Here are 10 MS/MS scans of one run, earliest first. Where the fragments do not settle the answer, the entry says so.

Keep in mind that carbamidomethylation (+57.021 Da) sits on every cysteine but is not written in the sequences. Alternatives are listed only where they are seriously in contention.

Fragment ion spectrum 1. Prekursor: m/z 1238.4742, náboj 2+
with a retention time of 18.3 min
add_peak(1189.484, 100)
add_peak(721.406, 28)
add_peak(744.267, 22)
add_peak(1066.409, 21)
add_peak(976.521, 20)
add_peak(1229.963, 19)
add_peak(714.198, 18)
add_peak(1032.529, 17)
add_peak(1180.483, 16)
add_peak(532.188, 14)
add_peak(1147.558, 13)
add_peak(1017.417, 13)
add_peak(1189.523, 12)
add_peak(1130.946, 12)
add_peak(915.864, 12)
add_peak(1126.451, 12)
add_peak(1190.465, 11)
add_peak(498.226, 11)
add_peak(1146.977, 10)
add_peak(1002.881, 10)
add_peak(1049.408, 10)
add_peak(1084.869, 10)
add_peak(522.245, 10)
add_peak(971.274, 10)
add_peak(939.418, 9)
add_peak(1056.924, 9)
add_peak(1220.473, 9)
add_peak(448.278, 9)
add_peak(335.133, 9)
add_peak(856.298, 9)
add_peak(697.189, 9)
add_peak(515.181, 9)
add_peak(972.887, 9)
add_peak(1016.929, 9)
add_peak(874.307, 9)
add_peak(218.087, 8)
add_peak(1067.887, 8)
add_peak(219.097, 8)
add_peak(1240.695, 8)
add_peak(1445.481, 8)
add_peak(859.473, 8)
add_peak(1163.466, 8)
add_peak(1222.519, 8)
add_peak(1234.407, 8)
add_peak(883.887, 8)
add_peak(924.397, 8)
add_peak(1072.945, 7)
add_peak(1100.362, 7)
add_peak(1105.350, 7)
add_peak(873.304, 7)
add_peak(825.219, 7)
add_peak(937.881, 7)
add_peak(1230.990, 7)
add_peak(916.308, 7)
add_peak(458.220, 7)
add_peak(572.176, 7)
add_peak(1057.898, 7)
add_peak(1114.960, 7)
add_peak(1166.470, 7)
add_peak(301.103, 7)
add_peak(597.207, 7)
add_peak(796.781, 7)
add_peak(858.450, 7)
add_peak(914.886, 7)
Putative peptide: SEEGET(ph)EEDDQDSSHSSVTTVK
Conf.: fair
Also possible: S(ph)EEGETEEDDQDSSHSSVTTVK (speculative)
Source protein: Torsin-1A-interacting protein 1 (TOR1AIP1, Q5JTV8)
Protein positions: 215-236
Neutral mass: 2474.934 Da
Ions assigned for the first candidate: 448.278 y4, 721.406 y7, 1032.529 y10, 1147.558 y11, 972.887 y17 2+, 532.188 b5, 1016.929 y19-H3PO4 2+, 1056.924 y19-H2O 2+, 744.267 b7-H3PO4, 873.304 b8-H3PO4, 1189.484 p-H3PO4 2+, 1229.963 p-NH3 2+

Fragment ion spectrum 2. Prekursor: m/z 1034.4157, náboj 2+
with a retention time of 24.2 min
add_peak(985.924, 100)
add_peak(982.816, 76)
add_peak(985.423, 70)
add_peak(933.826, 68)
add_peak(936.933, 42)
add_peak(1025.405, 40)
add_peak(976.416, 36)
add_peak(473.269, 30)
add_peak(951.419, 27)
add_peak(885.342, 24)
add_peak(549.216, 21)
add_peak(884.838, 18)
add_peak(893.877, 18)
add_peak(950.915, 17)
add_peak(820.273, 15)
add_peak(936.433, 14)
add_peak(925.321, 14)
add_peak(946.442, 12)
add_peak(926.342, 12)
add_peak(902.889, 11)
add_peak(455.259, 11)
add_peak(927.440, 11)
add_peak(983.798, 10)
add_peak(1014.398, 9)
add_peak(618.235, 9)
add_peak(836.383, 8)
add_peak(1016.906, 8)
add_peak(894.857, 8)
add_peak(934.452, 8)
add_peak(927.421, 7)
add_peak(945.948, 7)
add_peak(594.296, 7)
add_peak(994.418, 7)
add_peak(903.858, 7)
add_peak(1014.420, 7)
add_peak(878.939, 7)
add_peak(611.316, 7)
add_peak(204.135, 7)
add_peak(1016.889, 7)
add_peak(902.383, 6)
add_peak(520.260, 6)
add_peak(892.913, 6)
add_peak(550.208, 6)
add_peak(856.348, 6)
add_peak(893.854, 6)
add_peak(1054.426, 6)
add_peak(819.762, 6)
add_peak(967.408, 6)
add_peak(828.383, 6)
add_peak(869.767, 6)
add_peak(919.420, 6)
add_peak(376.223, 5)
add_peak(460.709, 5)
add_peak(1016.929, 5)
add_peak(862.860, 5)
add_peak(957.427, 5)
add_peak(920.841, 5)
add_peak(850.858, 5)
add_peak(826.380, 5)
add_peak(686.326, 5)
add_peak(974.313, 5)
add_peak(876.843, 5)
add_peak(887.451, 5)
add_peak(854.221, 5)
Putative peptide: S(ph)PQRS(ph)PLQSAESS(ph)PTAGK
Conf.: fair
Also possible: S(ph)PQRS(ph)PLQSAES(ph)SPTAGK (speculative); S(ph)PQRS(ph)PLQS(ph)AESSPTAGK (speculative)
Source protein: Testis-expressed protein 2 (TEX2, Q8IWB9)
Protein positions: 790-807
Neutral mass: 2066.817 Da
Ions assigned for the first candidate: 204.135 y2, 376.223 y4, 473.269 y5, 856.348 y8, 1014.420 y10, 902.383 y16 2+, 950.915 y17 2+, 549.216 b4, 926.342 b7, 1054.426 b8, 455.259 y5-H2O, 893.877 y16-NH3 2+, 618.235 b5-H3PO4, 828.383 b7-H3PO4, 985.423 p-H3PO4 2+, 1025.405 p-H2O 2+, 902.889 y16 2+ iso1, 951.419 y17 2+ iso1, 985.924 p-H3PO4 2+ iso1

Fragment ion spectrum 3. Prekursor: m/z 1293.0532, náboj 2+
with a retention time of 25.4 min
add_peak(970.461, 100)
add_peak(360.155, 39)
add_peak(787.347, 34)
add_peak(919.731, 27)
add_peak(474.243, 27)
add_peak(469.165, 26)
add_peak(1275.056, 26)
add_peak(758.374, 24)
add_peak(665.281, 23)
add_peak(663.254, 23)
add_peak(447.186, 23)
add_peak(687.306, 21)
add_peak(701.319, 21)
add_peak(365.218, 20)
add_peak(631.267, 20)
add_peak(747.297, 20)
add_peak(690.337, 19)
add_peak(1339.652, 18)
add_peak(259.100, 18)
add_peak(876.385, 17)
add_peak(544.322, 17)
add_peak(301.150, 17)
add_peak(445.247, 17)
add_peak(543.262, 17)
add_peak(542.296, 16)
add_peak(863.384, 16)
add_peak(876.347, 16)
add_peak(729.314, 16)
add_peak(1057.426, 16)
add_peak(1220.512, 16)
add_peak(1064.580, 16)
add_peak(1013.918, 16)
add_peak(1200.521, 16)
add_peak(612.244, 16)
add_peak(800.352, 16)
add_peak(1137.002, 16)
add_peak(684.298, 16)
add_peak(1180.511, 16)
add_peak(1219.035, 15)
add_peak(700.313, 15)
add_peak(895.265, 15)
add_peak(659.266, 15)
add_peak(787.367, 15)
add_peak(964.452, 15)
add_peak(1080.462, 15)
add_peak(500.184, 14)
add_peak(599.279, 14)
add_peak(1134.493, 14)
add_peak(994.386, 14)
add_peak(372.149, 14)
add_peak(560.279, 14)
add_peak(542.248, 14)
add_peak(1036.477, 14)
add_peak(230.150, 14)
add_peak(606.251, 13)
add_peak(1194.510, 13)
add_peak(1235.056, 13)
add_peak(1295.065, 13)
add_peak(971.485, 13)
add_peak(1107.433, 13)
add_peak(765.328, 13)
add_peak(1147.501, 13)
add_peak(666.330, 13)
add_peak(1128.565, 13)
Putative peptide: TNSGISSASGGSTEPTT(ph)PDSERPAQA
Conf.: speculative
Also possible: TNSGISSAS(ph)GGSTEPTTPDSERPAQA (speculative); TNSGISSASGGST(ph)EPTTPDSERPAQA (speculative); TNSGISSASGGS(ph)TEPTTPDSERPAQA (speculative)
Neutral mass: 2584.092 Da
Ions assigned for the first candidate: 542.296 y5, 758.374 y7, 970.461 y9, 360.155 b4, 964.452 y20-H3PO4 2+, 542.248 b6-H2O, 700.313 b8-H2O, 701.319 b8-NH3, 787.367 b9-H2O

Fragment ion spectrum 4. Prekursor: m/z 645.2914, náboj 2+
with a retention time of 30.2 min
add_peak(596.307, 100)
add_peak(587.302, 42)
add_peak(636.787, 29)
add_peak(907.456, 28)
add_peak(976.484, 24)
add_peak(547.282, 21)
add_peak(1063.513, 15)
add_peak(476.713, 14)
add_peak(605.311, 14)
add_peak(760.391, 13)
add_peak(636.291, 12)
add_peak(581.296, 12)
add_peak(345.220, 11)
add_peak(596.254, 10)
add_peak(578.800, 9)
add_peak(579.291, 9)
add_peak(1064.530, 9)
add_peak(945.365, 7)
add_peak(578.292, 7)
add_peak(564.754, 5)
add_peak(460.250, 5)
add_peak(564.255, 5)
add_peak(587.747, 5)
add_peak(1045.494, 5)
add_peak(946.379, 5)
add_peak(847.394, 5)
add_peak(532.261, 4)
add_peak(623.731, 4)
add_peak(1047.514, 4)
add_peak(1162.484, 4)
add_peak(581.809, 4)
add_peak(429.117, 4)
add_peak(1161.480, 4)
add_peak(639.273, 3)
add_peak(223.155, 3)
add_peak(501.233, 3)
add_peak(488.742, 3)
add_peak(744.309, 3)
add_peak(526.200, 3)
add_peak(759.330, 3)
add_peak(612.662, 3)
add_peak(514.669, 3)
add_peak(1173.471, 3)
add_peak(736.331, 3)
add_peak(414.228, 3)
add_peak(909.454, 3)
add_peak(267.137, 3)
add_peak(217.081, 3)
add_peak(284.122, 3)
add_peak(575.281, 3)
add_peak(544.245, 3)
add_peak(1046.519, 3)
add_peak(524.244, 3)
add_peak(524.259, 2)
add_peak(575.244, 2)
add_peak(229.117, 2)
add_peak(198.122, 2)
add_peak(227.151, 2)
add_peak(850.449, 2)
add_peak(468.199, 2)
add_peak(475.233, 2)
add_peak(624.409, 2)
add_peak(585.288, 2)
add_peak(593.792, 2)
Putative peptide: KSS(ph)FNVSDVAR
Conf.: firm
Theoretical neutral mass: 1288.5813 Da
Bonds covered: 6 of 10
Source protein: Rho GTPase-activating protein 45 (ARHGAP45, Q92619)
Protein positions: 576-586
Neutral mass: 1288.568 Da
Ions assigned: 345.220 y3, 460.250 y4, 547.282 y5, 760.391 y7, 907.456 y8, 1161.480 y10, 945.365 b8, 976.484 y9-H3PO4, 488.742 y9-H3PO4 2+, 1063.513 y10-H3PO4, 532.261 y10-H3PO4 2+, 198.122 b2-H2O, 847.394 b8-H3PO4, 596.307 p-H3PO4 2+, 636.291 p-H2O 2+, 636.787 p-NH3 2+, 429.117 int. S(ph)FN, 1162.484 y10 iso1

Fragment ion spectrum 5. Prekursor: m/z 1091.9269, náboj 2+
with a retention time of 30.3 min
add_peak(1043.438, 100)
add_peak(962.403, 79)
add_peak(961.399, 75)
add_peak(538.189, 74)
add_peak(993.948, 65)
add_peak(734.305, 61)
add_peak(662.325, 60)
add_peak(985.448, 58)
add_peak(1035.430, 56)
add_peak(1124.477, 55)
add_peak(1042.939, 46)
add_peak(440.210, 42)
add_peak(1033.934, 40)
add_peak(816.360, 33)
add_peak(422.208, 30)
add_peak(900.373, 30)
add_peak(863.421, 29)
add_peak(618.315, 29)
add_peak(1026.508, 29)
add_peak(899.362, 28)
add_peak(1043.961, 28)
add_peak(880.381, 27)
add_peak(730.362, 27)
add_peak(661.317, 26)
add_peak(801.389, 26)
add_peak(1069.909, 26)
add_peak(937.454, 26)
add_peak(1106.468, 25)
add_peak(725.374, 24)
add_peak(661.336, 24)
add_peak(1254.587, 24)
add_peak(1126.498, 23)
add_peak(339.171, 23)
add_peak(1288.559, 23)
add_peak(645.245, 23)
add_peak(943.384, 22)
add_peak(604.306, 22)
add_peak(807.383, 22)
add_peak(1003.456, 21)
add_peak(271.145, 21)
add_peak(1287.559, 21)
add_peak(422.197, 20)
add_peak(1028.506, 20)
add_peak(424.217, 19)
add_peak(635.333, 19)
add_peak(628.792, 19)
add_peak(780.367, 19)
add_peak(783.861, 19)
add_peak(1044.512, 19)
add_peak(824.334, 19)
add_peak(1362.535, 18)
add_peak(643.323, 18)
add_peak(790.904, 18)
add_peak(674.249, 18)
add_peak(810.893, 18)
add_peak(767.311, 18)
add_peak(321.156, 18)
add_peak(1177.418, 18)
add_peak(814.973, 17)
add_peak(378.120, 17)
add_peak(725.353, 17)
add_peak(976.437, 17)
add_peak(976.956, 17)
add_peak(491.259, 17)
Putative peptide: T(ph)PASTPVS(ph)GTPQAS(ph)PM(ox)IER
Conf.: tentative
Also possible: T(ph)PASTPVSGT(ph)PQAS(ph)PM(ox)IER (speculative); TPAS(ph)TPVS(ph)GTPQAS(ph)PM(ox)IER (speculative)
Neutral mass: 2181.839 Da
Ions assigned for the first candidate: 661.336 y5, 899.362 y7, 1124.477 y9, 538.189 b5, 734.305 b7, 643.323 y5-H2O, 730.362 y6-H3PO4, 801.389 y7-H3PO4, 1026.508 y9-H3PO4, 1106.468 y9-H2O, 339.171 b4-H3PO4, 440.210 b5-H3PO4, 961.399 b10-H3PO4, 1042.939 p-H3PO4 2+, 900.373 y7 iso1, 962.403 b10-H3PO4 iso1, 1043.438 p-H3PO4 2+ iso1

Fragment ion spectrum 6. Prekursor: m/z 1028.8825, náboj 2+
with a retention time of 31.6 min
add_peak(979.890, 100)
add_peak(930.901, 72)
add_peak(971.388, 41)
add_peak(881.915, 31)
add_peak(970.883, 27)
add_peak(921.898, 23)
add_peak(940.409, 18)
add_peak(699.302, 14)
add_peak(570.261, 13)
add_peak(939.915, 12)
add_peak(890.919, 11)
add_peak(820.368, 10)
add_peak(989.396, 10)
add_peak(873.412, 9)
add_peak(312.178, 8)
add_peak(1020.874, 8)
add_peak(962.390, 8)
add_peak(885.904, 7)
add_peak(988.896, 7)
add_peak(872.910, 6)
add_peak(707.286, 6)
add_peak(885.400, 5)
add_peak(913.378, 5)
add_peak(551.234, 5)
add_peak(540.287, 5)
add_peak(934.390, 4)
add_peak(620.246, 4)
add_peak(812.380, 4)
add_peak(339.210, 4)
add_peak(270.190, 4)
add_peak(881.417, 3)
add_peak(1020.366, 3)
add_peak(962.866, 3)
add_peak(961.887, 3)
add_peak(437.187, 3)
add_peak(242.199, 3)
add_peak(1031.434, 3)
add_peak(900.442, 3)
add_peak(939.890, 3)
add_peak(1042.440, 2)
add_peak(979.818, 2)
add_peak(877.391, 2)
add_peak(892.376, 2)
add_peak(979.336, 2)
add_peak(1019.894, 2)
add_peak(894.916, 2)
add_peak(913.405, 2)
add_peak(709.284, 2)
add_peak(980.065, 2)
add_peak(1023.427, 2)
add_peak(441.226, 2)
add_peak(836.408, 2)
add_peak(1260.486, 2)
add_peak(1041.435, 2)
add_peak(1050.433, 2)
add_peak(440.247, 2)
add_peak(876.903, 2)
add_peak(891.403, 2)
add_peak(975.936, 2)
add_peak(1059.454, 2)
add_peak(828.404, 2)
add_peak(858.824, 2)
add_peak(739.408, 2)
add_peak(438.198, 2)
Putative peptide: RLS(ph)NSS(ph)LCS(ph)IEEEHR
Conf.: fair
Also possible: RLS(ph)NS(ph)SLCS(ph)IEEEHR (speculative)
Source protein: Ral GTPase-activating protein subunit alpha-2 (RALGAPA2, Q2PPJ7)
Protein positions: 371-385
Neutral mass: 2055.750 Da
Ions assigned for the first candidate: 312.178 y2, 441.226 y3, 570.261 y4, 699.302 y5, 812.380 y6, 270.190 b2, 437.187 b3, 551.234 b4, 881.417 y7-H3PO4, 1041.435 y8-H3PO4, 339.210 b3-H3PO4, 540.287 b5-H3PO4, 620.246 b5-H2O, 707.286 b6-H3PO4, 820.368 b7-H3PO4, 1260.486 b10-H3PO4, 242.199 a2, 979.890 p-H3PO4 2+, 1019.894 p-H2O 2+, 1020.366 p-NH3 2+

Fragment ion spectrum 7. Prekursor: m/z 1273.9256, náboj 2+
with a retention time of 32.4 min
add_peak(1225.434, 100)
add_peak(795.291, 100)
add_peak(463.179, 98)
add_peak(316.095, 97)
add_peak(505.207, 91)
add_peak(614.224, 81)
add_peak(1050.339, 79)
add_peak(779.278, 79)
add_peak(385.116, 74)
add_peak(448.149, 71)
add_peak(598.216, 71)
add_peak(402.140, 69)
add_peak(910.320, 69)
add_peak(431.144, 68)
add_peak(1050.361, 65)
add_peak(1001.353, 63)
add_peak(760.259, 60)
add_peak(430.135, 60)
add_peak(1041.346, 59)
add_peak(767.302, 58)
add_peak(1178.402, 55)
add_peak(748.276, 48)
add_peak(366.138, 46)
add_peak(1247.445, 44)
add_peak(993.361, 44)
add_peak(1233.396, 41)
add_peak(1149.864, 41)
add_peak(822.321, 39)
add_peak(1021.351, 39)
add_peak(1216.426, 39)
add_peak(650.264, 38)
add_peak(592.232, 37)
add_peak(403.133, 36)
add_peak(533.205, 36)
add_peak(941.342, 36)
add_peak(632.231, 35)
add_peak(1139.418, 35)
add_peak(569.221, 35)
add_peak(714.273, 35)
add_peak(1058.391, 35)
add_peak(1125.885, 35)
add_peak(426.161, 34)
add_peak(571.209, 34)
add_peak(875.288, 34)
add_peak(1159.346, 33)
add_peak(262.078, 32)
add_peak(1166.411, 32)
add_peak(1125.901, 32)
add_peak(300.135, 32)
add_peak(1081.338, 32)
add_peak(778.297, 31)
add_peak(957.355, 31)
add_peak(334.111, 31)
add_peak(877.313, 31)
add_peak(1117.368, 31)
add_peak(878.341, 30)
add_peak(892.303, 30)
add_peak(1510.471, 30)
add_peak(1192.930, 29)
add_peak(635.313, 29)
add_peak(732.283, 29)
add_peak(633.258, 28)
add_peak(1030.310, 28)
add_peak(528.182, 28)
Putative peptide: EGM(ox)NPSYDEYADS(ph)DEDQHDAY
Conf.: good
Theoretical neutral mass: 2545.8377 Da
Bonds covered: 10 of 20
Source protein: FACT complex subunit SSRP1 (SSRP1, Q08945)
Protein positions: 432-452
Neutral mass: 2545.837 Da
Ions assigned: 505.207 y4, 633.258 y5, 748.276 y6, 877.313 y7, 1159.346 y9, 1050.361 y17 2+, 334.111 b3, 448.149 b4, 632.231 b6, 795.291 b7, 910.320 b8, 1247.445 y11-H3PO4, 1001.353 y17-H3PO4 2+, 1041.346 y17-H2O 2+, 1058.391 y18-H3PO4 2+, 316.095 b3-H2O, 430.135 b4-H2O, 528.182 b5-NH3, 614.224 b6-H2O, 892.303 b8-H2O, 1021.351 b9-H2O, 1081.338 b18-H2O 2+, 767.302 a7, 463.179 int. PSYD

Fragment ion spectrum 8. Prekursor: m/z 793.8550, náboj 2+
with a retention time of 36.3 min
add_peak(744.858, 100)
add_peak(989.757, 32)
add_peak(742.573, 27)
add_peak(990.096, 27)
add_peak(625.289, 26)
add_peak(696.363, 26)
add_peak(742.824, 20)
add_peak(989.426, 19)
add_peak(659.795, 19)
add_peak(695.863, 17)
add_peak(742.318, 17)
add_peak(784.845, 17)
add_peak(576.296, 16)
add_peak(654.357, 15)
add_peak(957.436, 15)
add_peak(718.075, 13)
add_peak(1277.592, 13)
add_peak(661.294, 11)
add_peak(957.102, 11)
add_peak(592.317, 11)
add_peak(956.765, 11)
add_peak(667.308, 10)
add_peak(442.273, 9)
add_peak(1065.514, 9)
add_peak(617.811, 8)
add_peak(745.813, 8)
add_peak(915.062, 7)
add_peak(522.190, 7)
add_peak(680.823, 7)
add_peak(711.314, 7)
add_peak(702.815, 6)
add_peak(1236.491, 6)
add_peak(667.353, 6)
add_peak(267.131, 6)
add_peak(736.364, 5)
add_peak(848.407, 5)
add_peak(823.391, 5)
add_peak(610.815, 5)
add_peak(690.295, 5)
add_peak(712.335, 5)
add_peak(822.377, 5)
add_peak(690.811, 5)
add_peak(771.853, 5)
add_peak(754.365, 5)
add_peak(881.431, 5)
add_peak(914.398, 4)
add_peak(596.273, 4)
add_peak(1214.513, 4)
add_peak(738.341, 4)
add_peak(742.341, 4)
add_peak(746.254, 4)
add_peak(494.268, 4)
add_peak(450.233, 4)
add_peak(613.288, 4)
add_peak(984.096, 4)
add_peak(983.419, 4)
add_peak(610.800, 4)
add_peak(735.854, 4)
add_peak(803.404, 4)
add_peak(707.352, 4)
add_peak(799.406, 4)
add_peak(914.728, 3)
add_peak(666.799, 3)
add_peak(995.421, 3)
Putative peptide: KT(ph)PDSRPSLEETF
Conf.: good
Theoretical neutral mass: 1585.7025 Da
Bonds covered: 6 of 12
Source protein: Cell division cycle protein 16 homolog (CDC16, Q13042)
Protein positions: 588-600
Neutral mass: 1585.695 Da
Ions assigned: 267.131 y2, 822.377 y7, 1065.514 y9, 1277.592 y11, 522.190 b4, 596.273 b10 2+, 711.314 b12 2+, 680.823 y12-H3PO4 2+, 667.353 b6-H3PO4, 744.858 p-H3PO4 2+, 784.845 p-H2O 2+

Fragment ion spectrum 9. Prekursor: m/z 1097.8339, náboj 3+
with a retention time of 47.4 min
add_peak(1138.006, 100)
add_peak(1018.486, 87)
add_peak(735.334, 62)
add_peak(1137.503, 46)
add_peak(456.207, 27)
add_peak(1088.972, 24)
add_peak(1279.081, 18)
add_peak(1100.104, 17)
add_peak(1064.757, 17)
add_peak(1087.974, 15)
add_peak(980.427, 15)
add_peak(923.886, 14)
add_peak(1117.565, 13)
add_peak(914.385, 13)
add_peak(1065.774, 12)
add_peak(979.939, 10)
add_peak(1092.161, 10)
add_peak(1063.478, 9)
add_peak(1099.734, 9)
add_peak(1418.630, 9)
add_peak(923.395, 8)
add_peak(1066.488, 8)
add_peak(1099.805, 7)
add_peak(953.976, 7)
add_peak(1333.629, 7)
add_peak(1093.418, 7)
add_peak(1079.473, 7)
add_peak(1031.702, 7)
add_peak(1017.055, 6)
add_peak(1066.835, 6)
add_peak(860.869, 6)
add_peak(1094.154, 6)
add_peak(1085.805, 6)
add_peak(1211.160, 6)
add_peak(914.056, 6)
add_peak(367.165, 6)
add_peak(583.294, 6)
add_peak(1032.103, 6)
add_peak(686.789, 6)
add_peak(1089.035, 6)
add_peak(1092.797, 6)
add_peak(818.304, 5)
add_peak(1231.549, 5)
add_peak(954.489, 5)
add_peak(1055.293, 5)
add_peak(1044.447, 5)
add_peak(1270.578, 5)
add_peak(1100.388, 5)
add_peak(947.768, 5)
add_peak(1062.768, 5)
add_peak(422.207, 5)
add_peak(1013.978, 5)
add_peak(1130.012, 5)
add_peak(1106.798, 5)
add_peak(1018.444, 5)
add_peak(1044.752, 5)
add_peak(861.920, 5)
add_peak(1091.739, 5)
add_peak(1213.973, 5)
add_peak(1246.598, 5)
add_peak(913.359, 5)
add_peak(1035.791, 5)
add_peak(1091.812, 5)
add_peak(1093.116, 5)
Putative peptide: VSGPDPKPGS(ph)NCSPAQSVLSEVPSVPTN(deam)GM(ox)AK
Conf.: speculative
Neutral mass: 3290.480 Da
Ions assigned: 422.207 y4, 735.334 y7, 1018.486 y10, 1117.565 y11, 1246.598 y12, 1333.629 y13, 456.207 b5, 923.395 b18 2+, 979.939 b19 2+, 1087.974 b21 2+, 1137.503 b22 2+, 1279.081 b25 2+, 954.489 y10-CH4SO, 914.385 b18-H2O 2+, 1270.578 b25-NH3 2+, 1092.161 p-NH3 3+, 1138.006 b22 2+ iso1

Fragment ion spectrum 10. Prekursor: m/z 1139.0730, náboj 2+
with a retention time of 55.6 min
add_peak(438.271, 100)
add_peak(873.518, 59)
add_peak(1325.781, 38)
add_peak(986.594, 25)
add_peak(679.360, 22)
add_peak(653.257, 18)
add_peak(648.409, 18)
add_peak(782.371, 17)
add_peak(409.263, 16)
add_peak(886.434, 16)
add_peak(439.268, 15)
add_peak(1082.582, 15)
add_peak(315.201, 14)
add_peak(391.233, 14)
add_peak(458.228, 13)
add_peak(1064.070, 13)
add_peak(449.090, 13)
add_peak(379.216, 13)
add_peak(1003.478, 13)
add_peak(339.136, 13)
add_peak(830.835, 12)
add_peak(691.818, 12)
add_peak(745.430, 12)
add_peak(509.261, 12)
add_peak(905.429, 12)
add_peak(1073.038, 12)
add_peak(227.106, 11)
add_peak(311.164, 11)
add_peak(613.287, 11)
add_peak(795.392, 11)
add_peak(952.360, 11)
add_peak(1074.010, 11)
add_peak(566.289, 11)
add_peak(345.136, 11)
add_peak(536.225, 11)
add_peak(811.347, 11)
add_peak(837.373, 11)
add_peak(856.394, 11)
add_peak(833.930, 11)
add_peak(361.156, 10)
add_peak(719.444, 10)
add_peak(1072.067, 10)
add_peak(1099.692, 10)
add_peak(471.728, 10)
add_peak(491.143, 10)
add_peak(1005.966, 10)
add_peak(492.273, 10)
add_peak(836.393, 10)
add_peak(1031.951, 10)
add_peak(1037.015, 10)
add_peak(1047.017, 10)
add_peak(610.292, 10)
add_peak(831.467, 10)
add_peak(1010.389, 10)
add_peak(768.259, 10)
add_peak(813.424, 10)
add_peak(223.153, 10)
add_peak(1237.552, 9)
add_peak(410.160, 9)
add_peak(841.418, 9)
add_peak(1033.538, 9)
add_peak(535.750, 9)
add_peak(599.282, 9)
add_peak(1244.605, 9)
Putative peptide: LATGDTS(ph)PEPELLPGAPLPPPK
Conf.: good
Also possible: LATGDT(ph)SPEPELLPGAPLPPPK (speculative)
Theoretical neutral mass: 2276.1341 Da
Bonds covered: 9 of 21
Source protein: Eukaryotic translation initiation factor 3 subunit G (EIF3G, O75821)
Protein positions: 36-57
Neutral mass: 2276.131 Da
Ions assigned for the first candidate: 438.271 y4, 648.409 y6, 719.444 y7, 873.518 y9, 986.594 y10, 1099.692 y11, 1325.781 y13, 1047.017 y20 2+, 458.228 b5, 952.360 b9, 1033.538 y21-H3PO4 2+, 1074.010 y21-NH3 2+

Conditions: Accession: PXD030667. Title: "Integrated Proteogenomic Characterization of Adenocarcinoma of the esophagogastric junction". The sample under study is from Homo sapiens. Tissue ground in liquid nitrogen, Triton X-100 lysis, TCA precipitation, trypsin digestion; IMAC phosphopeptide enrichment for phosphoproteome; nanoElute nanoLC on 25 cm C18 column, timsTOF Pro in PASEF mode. Digestion protease: trypsin.